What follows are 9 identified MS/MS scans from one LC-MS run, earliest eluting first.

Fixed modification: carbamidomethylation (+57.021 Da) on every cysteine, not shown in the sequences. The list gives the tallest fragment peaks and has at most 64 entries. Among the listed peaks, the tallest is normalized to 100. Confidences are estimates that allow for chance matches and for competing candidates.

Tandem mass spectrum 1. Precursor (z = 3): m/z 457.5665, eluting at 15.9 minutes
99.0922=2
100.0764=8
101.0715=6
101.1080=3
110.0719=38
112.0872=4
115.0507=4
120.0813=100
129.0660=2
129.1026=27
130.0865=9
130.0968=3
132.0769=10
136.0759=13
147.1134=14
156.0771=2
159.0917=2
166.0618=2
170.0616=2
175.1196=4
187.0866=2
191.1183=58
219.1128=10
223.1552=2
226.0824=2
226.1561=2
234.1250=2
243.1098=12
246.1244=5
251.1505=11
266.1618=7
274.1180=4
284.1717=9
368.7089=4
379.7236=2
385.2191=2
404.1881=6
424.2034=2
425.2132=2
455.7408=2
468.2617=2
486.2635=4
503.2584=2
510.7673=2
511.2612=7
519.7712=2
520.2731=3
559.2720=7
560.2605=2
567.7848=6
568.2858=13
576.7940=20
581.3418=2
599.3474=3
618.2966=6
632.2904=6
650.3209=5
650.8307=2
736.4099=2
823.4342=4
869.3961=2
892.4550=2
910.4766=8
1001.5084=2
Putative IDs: {"AFNQSSHLTTHK": "99%"}
Cleavages seen: 11 of 11 | Order taken from the database: none
Peak annotations:
mz,ion
120.0813,immonium F
191.1183,a2+
110.0719,immonium H
129.1026,y1-H2O+
576.7940,y10++
147.1134,y1+
568.2858,y10-NH3++
243.1098,int. NQ
251.1505,int. HL
219.1128,b2+
130.0865,y1-NH3+
284.1717,y2+
910.4766,y8+
511.2612,y9-NH3++
266.1618,y2-H2O+
567.7848,y10-H2O++
101.0715,immonium Q
650.3209,y11++
823.4342,y7+
368.7089,y6++
486.2635,y4+
101.1080,immonium K
599.3474,y5+
520.2731,y9++ isotope
510.7673,y9-H2O++
455.7408,y8++
519.7712,y9++
581.3418,y5-H2O+
892.4550,y8-H2O+
736.4099,y6+
385.2191,y3+
425.2132,int. SSHL
223.1552,int. HL-CO
468.2617,y4-H2O+

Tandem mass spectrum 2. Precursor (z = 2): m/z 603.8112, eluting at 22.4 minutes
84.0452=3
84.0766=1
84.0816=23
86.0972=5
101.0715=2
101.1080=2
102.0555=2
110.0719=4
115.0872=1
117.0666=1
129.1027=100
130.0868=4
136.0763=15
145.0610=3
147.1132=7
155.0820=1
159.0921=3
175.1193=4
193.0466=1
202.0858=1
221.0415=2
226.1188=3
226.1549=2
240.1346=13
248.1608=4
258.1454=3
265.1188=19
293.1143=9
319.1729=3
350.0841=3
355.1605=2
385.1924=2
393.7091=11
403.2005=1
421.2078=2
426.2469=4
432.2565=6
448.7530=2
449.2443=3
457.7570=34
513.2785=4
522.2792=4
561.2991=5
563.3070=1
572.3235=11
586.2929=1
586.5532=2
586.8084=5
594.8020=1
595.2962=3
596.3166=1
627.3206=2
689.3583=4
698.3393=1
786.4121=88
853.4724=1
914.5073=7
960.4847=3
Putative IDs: {"YEKPQELSGR": "99%"}
Cleavages seen: 8 of 9 | Source protein: Lysine-specific demethylase 2B (KDM2B, Q8NHM5) | Position in protein: 806-815 | Protein's organism: Homo sapiens | Order taken from the database: S8-G9
Peak annotations:
mz,ion
786.4121,y7+
457.7570,y8++
84.0816,immonium K-NH3
265.1188,a2+
136.0763,immonium Y
240.1346,int. EK-H2O
393.7091,y7++
293.1143,b2+
914.5073,y8+
432.2565,y4+
86.0972,immonium L/I
561.2991,y5+
689.3583,y6+
175.1193,y1+
513.2785,y9-H2O++
522.2792,y9++
595.2962,precursor-NH3++
449.2443,y8-NH3++
226.1188,int. PQ
319.1729,y3+
84.0452,immonium E-H2O
258.1454,int. EK
145.0610,int. SG
448.7530,y8-H2O++
385.1924,y7-NH3++
102.0555,immonium E
355.1605,int. PQE
226.1549,int. KP
421.2078,b3+
101.0715,immonium Q
101.1080,immonium K
594.8020,precursor-H2O++
117.0666,int. SG-CO
403.2005,b3-H2O+

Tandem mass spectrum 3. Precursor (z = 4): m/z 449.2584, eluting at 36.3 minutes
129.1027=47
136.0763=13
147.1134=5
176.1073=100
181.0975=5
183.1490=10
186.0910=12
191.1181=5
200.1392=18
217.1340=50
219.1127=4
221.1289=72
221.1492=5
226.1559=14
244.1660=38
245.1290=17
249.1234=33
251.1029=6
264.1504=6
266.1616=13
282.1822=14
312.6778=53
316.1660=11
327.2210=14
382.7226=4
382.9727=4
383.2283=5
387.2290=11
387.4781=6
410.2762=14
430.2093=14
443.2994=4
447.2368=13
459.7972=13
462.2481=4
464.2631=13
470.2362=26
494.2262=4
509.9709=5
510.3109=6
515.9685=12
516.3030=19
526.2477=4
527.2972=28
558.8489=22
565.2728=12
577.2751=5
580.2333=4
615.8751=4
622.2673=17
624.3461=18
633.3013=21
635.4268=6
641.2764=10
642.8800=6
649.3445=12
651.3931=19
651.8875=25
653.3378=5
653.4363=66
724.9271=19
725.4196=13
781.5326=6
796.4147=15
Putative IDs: {"FTPFANPTHKPLAKPK": "99%"}
Cleavages seen: 11 of 15 | Source protein: SWI/SNF-related matrix-associated actin-dependent regulator of chromatin subfamily A-like protein 1 (SMARCAL1, Q9NZC9) | Position in protein: 156-171 | Protein's organism: Homo sapiens | Order taken from the database: F1-T2, P7-T8, P11-L12, A13-K14
Peak annotations:
mz,ion
221.1289,a2+
653.4363,y6+
129.1027,y1-H2O+
244.1660,y2+
249.1234,b2+
558.8489,y10++
516.3030,y14+++ isotope
724.9271,y13++
651.3931,y12++
410.2762,int. KPLA
282.1822,int. PLA
327.2210,y6++
226.1559,y2-H2O+
430.2093,int. PFAN
459.7972,y8++
464.2631,int. PTHK
515.9685,y14+++
316.1660,int. PFA
387.2290,y14++++
387.4781,y14++++ isotope
781.5326,y7+
642.8800,y12-NH3++
147.1134,y1+
443.2994,y4+
615.8751,y11++

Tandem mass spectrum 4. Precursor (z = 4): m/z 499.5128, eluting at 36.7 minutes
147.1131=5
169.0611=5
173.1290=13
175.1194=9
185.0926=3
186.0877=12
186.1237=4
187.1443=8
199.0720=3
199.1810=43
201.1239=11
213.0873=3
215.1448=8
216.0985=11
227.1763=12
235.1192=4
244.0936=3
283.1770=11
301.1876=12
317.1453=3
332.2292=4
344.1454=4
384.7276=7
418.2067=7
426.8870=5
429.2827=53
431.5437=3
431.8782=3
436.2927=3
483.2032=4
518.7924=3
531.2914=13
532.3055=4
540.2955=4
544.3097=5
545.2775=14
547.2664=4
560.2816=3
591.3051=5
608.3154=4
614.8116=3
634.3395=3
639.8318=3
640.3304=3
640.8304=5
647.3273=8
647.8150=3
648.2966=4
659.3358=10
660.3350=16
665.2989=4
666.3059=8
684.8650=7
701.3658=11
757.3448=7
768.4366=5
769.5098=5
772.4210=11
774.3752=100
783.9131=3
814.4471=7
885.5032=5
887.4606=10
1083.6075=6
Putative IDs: {"LSQTPTHM[Oxidation]PTILDDPGKK": "99%"}
Cleavages seen: 9 of 17 | Source protein: Ubiquitin carboxyl-terminal hydrolase 36 (USP36, Q9P275) | Position in protein: 518-535 | Protein's organism: Homo sapiens | Order taken from the database: L1-S2, Q3-M8, P9-T10, G16-K17
Peak annotations:
mz,ion
429.2827,y4+
660.3350,b12-NH3++
173.1290,a2+
301.1876,a3+
772.4210,y7+
201.1239,b2+
283.1770,int. PGK
659.3358,y6+
215.1448,y4++
1083.6075,y10+
147.1131,y1+
544.3097,y5+
885.5032,y8+
332.2292,y3+
344.1454,int. LDD
483.2032,int. PTHM[Oxidation]
317.1453,int. SQT

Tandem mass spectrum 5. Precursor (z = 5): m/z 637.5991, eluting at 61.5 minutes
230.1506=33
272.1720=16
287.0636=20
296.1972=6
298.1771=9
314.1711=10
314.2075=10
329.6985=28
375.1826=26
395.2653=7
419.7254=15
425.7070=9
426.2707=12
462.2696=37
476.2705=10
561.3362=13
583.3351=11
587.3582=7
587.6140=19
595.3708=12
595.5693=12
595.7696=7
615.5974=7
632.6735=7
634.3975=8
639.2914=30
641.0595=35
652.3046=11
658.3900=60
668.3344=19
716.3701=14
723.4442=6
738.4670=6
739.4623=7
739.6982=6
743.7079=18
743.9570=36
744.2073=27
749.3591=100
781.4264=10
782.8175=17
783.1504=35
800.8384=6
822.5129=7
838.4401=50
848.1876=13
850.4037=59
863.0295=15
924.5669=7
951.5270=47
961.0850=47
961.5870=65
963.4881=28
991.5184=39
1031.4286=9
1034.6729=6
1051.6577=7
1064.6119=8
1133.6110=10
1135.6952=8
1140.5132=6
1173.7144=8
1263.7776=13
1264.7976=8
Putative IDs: {"LVTVTKPVPVTKPVTVSRPIVVSKPVTVSR": "90%"}
Cleavages seen: 12 of 29 | Source protein: Zinc finger protein 512B (ZNF512B, Q96KM6) | Position in protein: 281-310 | Protein's organism: Homo sapiens | Order taken from the database: L1-T3, T5-K6, P9-V10, P13-V14, T15-K24, T27-R30
Peak annotations:
mz,ion
961.5870,y18++ isotope
658.3900,y6+
961.0850,y18++
462.2696,y4+
641.0595,y18+++
783.1504,y22+++ isotope
329.6985,y6++
782.8175,y22+++
863.0295,y16++
848.1876,y24+++
1263.7776,b24++
561.3362,y5+
426.2707,int. VTKP
314.2075,b3+
298.1771,int. PVT
1173.7144,y22++
1135.6952,b11+
739.4623,b7+
924.5669,y26+++
395.2653,b4-H2O+
1034.6729,b10+
296.1972,b3-H2O+

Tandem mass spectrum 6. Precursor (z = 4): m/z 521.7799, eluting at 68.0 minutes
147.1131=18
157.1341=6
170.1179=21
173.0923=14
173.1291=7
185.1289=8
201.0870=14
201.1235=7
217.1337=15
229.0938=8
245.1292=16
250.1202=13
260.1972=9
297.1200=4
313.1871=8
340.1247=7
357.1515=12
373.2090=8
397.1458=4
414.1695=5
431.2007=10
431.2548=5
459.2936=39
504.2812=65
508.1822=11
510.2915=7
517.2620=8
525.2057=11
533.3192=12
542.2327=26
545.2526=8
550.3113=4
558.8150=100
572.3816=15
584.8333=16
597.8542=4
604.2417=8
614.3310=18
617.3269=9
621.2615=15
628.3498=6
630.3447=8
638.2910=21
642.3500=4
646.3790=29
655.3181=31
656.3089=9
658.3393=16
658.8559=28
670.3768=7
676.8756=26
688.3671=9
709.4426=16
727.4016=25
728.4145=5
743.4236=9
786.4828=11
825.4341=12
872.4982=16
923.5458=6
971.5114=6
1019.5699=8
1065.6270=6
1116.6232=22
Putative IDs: {"NNQGQLIAEPFYHLPSKK": "99%"}
Cleavages seen: 13 of 17 | Source protein: Protein polybromo-1 (PBRM1, Q86U86) | Position in protein: 398-415 | Protein's organism: Homo sapiens | Order taken from the database: A8-E9, P15-K17
Peak annotations:
mz,ion
558.8150,y9++
459.2936,y4+
655.3181,b6+
658.8559,y11++
542.2327,b5+
1116.6232,y9+
638.2910,b6-NH3+
147.1131,y1+
614.3310,y10-H2O++
658.3393,int. PFYHL
872.4982,y7+
245.1292,int. PF
709.4426,y6+
572.3816,y5+
217.1337,int. PF-CO
173.0923,int. AE-CO
201.0870,int. AE
357.1515,b3+
525.2057,b5-NH3+
185.1289,int. IA
313.1871,int. PSK
1019.5699,y8+
545.2526,int. PFYH
229.0938,b2+
340.1247,b3-NH3+
510.2915,y8++
157.1341,int. IA-CO
414.1695,b4+
397.1458,b4-NH3+

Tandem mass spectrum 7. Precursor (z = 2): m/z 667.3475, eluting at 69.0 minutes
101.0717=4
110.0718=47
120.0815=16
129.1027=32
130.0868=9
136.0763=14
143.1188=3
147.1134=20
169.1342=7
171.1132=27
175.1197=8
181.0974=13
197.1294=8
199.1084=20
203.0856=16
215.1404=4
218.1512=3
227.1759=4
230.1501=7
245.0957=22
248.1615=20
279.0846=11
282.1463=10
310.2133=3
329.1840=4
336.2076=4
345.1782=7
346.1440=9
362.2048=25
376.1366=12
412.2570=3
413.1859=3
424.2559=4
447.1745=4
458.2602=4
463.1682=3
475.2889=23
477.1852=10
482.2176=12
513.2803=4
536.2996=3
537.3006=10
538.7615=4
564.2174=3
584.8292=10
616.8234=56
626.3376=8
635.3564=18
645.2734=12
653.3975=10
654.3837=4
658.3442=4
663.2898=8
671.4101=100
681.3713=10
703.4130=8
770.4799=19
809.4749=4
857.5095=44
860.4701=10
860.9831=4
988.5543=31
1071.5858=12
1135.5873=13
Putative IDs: {"TPM[Oxidation]MSVPVLNTK": "99%"}
Cleavages seen: 10 of 11 | Source protein: DNA-directed RNA polymerase I subunit RPA1 (POLR1A, O95602) | Position in protein: 1261-1272 | Protein's organism: Homo sapiens | Order taken from the database: P7-V8
Peak annotations:
mz,ion
671.4101,y6+
616.8234,y11++
857.5095,y8+
129.1027,y1-H2O+
988.5543,y9+
171.1132,a2+
362.2048,y3+
475.2889,y4+
245.0957,int. PM[Oxidation]
199.1084,b2+
147.1134,y1+
248.1615,y2+
770.4799,y7+
1135.5873,y10+
181.0974,b2-H2O+
376.1366,int. PM[Oxidation]M
645.2734,b6-H2O+
1071.5858,y10-CH4SO+
279.0846,int. M[Oxidation]M
584.8292,y11-CH4SO++
477.1852,b4+
653.3975,y6-H2O+
282.1463,b3-CH4SO+
346.1440,b3+
130.0868,y1-NH3+
663.2898,b6+
197.1294,int. VP
169.1342,int. VP-CO
230.1501,y2-H2O+
345.1782,y3-NH3+
654.3837,y6-NH3+
336.2076,y6++
458.2602,y4-NH3+
424.2559,int. PVLN
329.1840,int. LNT
658.3442,precursor-H2O++
463.1682,int. PM[Oxidation]MS
564.2174,b5+
413.1859,b4-CH4SO+
310.2133,int. PVL

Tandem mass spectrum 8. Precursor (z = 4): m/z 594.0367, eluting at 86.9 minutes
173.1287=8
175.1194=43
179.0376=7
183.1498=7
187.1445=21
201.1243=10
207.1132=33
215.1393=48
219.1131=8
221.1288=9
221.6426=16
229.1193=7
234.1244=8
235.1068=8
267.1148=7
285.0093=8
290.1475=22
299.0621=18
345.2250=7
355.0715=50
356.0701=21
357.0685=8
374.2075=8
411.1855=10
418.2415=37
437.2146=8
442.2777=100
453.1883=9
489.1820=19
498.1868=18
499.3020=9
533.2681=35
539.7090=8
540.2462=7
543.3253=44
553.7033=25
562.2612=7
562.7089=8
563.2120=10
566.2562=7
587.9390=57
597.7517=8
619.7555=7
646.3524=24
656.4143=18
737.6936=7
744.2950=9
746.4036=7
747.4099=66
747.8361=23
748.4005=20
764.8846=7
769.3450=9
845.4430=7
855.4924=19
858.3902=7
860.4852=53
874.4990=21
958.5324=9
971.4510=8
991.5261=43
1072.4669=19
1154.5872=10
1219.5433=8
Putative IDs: {"YAQEHDITNFYMLTLDKDR": "99%"}
Cleavages seen: 12 of 18 | Source protein: Histone-lysine N-methyltransferase, H3 lysine-36 specific (NSD1, Q96L73) | Position in protein: 1987-2005 | Protein's organism: Homo sapiens | Order taken from the database: Y1-A2, Q3-D6, I7-N9
Peak annotations:
mz,ion
860.4852,y7+
991.5261,y8+
175.1194,y1+
418.2415,y3+
533.2681,y4+
207.1132,a2+
646.3524,y5+
290.1475,y2+
1072.4669,b9+
1154.5872,y9+
744.2950,b6+
235.1068,b2+
1219.5433,b10+
374.2075,y6++

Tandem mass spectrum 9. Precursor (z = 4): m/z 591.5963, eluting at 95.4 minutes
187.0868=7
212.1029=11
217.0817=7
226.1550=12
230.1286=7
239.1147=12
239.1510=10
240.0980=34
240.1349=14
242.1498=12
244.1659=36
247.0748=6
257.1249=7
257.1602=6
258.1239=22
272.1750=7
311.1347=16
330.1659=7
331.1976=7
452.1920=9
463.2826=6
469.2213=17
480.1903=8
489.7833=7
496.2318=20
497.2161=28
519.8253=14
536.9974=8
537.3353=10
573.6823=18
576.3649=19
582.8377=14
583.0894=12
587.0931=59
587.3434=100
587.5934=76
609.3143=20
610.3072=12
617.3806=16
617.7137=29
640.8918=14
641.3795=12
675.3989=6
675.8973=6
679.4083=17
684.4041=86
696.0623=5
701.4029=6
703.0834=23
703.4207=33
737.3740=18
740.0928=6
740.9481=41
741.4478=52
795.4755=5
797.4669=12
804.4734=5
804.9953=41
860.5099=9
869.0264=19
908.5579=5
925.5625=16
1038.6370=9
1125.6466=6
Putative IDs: {"QQAWIQKISELIKRPNVSPK": "99%"}
Cleavages seen: 14 of 19 | Source protein: Cell growth-regulating nucleolar protein (LYAR, Q9NX58) | Position in protein: 74-93 | Protein's organism: Homo sapiens | Order taken from the database: R14-V17, P19-K20
Peak annotations:
mz,ion
587.3434,precursor-NH3++++
684.4041,y12++
587.5934,precursor-NH3++++ isotope
587.0931,precursor-H2O++++
741.4478,y13++ isotope
740.9481,y13++
804.9953,y14++
244.1659,y2+
240.0980,b2-NH3+
703.4207,y18+++ isotope
617.7137,y16+++ isotope
497.2161,b4-NH3+
703.0834,y18+++
258.1239,int. AW
609.3143,b5-H2O+
496.2318,b4-H2O+
869.0264,y15++
576.3649,y10++
737.3740,b6-H2O+
679.4083,y17+++
925.5625,y8+
311.1347,b3-NH3+
617.3806,y16+++
640.8918,y11++
519.8253,y9++
226.1550,y2-H2O+
239.1147,b2-H2O+
797.4669,y7+
242.1498,int. IQ
610.3072,b5-NH3+
212.1029,int. PN
537.3353,y14+++ isotope
860.5099,y15-NH3++
1038.6370,y9+
536.9974,y14+++
331.1976,y3+
330.1659,int. ISE
489.7833,b8-H2O++
257.1249,b2+
230.1286,int. AW-CO
217.0817,int. SE
675.8973,y12-NH3++
463.2826,y8++
257.1602,int. QK
675.3989,y12-H2O++

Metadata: The sample derives from Homo sapiens. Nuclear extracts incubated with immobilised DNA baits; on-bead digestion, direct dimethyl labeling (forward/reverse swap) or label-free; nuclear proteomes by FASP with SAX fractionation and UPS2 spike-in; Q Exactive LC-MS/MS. Recorded for this sample: treatment: SP1 motif DNA; method: label-free; digestion: trypsin and LysC. Digestion of the proteins employed trypsin. The method of fragmentation was HCD.